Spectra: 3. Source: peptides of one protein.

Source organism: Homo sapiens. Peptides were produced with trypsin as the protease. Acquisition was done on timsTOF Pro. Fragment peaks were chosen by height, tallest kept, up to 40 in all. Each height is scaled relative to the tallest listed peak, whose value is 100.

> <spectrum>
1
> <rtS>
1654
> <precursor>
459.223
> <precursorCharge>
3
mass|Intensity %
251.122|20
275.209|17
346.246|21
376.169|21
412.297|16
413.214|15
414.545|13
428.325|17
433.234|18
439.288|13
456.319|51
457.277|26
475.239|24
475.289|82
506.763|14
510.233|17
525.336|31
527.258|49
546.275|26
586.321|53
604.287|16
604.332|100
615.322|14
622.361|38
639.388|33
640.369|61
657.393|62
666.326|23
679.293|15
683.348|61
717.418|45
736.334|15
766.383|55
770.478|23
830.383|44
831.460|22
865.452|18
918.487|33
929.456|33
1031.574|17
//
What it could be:
1) APMFVM[Oxidation]GVNHEK (0.99)
Explained peaks: 683.348 -> y6, 766.383 -> y7-CH4SO, 527.258 -> y4, 830.383 -> y7, 929.456 -> y8, 546.275 -> b5, 475.239 -> internal PMFV, 666.326 -> y6-NH3, 376.169 -> internal PMF, 865.452 -> y8-CH4SO, 510.233 -> y4-NH3, 604.287 -> y10++, 679.293 -> internal PMFVM[Oxidation]G, 413.214 -> y3

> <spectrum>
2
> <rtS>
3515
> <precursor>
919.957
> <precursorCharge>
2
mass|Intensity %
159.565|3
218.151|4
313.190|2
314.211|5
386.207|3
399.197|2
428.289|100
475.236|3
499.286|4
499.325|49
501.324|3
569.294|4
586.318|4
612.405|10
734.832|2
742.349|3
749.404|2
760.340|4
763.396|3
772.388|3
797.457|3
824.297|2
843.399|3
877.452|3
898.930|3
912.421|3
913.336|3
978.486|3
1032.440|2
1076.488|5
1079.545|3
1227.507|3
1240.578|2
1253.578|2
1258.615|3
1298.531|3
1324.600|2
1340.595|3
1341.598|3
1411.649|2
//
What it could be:
1) IISNASC[Propionamide]TTNC[Trioxidation]LAPLAK (0.90)
Explained peaks: 428.289 -> y4, 499.325 -> y5, 612.405 -> y6, 1076.488 -> b10, 314.211 -> b3, 218.151 -> y2, 569.294 -> b6-NH3, 586.318 -> b6, 499.286 -> b5, 1341.598 -> b12 isotope, 742.349 -> b7-H2O, 763.396 -> y7, 386.207 -> internal ISNA, 1079.545 -> y10, 978.486 -> y9, 1340.595 -> b12, 843.399 -> b8-H2O, 1227.507 -> b11, 877.452 -> y8, 1411.649 -> y13, 1253.578 -> y11

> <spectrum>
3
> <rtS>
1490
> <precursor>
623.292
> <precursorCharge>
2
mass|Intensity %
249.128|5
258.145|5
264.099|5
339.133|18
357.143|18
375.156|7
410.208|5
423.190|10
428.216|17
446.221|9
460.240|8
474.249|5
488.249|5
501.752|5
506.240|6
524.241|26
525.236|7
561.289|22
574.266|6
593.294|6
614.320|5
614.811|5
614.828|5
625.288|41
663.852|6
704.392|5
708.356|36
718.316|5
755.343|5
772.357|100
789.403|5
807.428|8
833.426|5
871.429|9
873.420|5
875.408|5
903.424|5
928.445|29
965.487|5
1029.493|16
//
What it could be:
1) ESTGVFTTM[Oxidation]EK (0.99)
Explained peaks: 772.357 -> y6, 625.288 -> y5, 708.356 -> y6-CH4SO, 928.445 -> y8, 524.241 -> y4, 561.289 -> y5-CH4SO, 357.143 -> b4-H2O, 1029.493 -> y9, 423.190 -> y3, 871.429 -> y7, 460.240 -> y4-CH4SO, 807.428 -> y7-CH4SO, 375.156 -> b4, 506.240 -> y9-H2O++, 258.145 -> y2-H2O

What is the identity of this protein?
Glyceraldehyde-3-phosphate dehydrogenase (GAPDH, P04406).

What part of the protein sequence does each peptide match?
ESTGVFTTMEK (97-107), APMFVMGVNHEK (128-139), IISNASCTTNCLAPLAK (146-162).

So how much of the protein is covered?
The peptides cover 40 of the 335 residues, i.e. 12%.